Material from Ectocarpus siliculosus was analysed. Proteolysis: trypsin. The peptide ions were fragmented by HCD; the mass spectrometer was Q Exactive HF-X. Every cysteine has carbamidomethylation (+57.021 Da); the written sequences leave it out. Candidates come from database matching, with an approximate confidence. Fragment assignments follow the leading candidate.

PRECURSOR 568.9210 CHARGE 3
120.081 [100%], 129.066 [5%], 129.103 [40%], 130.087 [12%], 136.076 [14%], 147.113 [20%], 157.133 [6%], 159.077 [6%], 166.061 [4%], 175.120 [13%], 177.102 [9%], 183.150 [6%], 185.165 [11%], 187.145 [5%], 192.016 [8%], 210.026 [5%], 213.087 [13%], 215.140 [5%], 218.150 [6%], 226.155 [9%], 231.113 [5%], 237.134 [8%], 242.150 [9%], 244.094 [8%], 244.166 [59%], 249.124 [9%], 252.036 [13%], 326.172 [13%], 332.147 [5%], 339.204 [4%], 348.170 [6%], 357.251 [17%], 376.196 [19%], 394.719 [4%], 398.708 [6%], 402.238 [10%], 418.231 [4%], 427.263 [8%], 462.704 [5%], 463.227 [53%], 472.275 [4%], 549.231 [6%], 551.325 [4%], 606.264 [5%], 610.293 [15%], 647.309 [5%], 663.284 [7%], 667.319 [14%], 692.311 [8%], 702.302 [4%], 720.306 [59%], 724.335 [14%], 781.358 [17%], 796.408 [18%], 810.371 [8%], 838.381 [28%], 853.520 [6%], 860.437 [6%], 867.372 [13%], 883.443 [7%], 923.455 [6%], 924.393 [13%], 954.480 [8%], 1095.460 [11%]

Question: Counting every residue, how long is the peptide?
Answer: Length: 19 residues.

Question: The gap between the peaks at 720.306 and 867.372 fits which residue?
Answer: A residue mass of 147.068, that of phenylalanine (F), matches the observed gap of 147.066.

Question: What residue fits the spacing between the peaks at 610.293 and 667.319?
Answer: The gap is 57.026, which matches glycine (G), residue mass 57.021.

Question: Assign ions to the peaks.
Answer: [(120.08, "F immonium"), (136.08, "Y immonium"), (175.12, "y1"), (332.15, "b7++"), (376.20, "y4"), (462.70, "b10++"), (463.23, "y5"), (549.23, "b5"), (606.26, "b6"), (610.29, "y6"), (663.28, "b7"), (667.32, "y7"), (692.31, "a8"), (702.30, "b8-H2O"), (720.31, "b8"), (724.34, "y8"), (781.36, "y9"), (838.38, "y10"), (867.37, "b9"), (924.39, "b10"), (1095.46, "b13")]

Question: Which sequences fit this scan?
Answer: RGYGDGGGFGGGGFSGSGR
Assignment confidence: 99%

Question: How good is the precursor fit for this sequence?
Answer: Calc. m/z 568.9206, error +0.7 ppm.